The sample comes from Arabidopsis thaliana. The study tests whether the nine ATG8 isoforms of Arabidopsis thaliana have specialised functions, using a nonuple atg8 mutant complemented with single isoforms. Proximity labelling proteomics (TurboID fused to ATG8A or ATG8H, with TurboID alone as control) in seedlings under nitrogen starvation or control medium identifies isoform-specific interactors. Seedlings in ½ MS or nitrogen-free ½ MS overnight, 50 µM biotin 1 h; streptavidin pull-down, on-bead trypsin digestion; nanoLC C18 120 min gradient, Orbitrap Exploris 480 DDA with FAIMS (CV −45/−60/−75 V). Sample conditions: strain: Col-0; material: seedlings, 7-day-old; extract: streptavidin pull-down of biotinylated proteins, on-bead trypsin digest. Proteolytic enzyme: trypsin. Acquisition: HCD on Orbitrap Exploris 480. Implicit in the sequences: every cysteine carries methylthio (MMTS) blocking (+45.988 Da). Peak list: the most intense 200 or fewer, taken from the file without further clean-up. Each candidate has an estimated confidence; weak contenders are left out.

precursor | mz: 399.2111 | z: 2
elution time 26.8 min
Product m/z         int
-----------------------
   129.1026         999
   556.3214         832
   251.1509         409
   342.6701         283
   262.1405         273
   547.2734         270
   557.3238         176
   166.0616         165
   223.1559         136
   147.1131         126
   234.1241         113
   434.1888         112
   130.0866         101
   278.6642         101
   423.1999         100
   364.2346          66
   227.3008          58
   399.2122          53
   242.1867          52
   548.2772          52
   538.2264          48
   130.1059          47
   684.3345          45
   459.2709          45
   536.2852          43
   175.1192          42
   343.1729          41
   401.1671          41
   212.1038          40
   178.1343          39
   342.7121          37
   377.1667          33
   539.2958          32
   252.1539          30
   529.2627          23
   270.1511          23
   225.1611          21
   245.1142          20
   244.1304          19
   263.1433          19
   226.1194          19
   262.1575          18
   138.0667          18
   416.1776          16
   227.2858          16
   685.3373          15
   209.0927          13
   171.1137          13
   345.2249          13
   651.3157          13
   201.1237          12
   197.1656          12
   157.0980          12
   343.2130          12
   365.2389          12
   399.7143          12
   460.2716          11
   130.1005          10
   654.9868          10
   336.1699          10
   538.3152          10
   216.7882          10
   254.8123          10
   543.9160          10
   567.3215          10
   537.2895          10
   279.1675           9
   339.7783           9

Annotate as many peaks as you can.
ion	m/z
y_1 +K	147.1131
y_2 +D	262.1405
y_3 +D	377.1667
y_4 +G	434.1888
y_5 +L	547.2734
y_6 +H	684.3345
y_6^2+	342.6701
b_2 +LH	251.1509
b_3 +L	364.2346
b_5 +GD	536.2852
b_6 +D	651.3157
y_1-H2O	129.1026
y_1-NH3	130.0866
y_2-H2O	244.1304
y_2-NH3	245.1142
y_4-H2O	416.1776
y_5-H2O	529.2627
a_2	223.1559
prec^2+	399.2122
internal-LG	171.1137
internal-LGDD	401.1671
internal-HLGD	423.1999
y_1-H2O 13C	130.1059
b_2 13C	252.1539
y_2 13C	263.1433
y_6^2+ 13C	343.1729
b_3 13C	365.2389
prec^2+ 13C	399.7143
b_5 13C	537.2895
y_5 13C	548.2772
y_6 13C	685.3373

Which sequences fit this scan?
LHLGDDK
Posterior probability: 99%

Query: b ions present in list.
b2, b3, b5 and b6.

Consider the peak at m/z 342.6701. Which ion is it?
m/z 342.6701 = y_6^2+; the last 6 residues (HLGDDK), charge 2+.

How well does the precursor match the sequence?
Error -0.3 ppm vs. calculated m/z 399.2112.